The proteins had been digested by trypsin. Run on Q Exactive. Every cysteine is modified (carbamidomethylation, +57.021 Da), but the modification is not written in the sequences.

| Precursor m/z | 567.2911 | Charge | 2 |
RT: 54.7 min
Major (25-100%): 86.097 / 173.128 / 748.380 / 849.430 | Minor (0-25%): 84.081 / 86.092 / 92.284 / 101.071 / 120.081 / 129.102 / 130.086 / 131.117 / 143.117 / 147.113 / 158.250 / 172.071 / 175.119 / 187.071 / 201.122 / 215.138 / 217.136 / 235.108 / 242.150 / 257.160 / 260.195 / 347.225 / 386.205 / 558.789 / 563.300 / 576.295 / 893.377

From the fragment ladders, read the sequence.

Precursor (2+) at m/z 567.2911: neutral mass 1132.568 Da.

y series (read from the C-terminus; start 19.018, water plus a proton):
y1 147.113: +128.095 = K
y2 260.195: +113.082 = L/I
y3 347.225: +87.030 = S
y5 563.300: +216.075 = a gap that fits D + T, or E + S (order open)
y7 748.380: +185.080 = a gap that fits A + N, or G + Q (order open)
y8 849.430: +101.050 = T
Gap from the last y ion to MH+: 284.14 = a gap that fits F + H, or Q + R (order open)

b ions, from the N-terminus, starting at a proton (1.007):
b ion 172.071: +171.064 = a gap that fits G + N (order open)
b ion 386.205: +214.134 = a gap that fits L/I + T (order open)

The complement of y 849.430 lies 113.08 from b 172.071: L/I

Sequence with mass gaps: (171.064 Da)LT(185.080 Da)(216.075 Da)SLK. L is written for L/I.

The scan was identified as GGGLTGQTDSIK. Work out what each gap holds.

GGG weighs 171.064, for the gap of 171.064.
GQ weighs 185.080, for the gap of 185.080.
TD weighs 216.075, for the gap of 216.075.
Calculated mass 1132.572 Da; observed 1132.568 Da.

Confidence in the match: 99%
Annotated peaks:
84.081 → Imm-K-NH3
86.097 → Imm-L/I
101.071 → Imm-Q
129.102 → y1-H2O
130.086 → y1-NH3
147.113 → y1
172.071 → b3
173.128 → internal SI-CO
201.122 → internal SI
215.138 → internal LT
260.195 → y2
347.225 → y3
386.205 → b5
563.300 → y5
748.380 → y7
849.430 → y8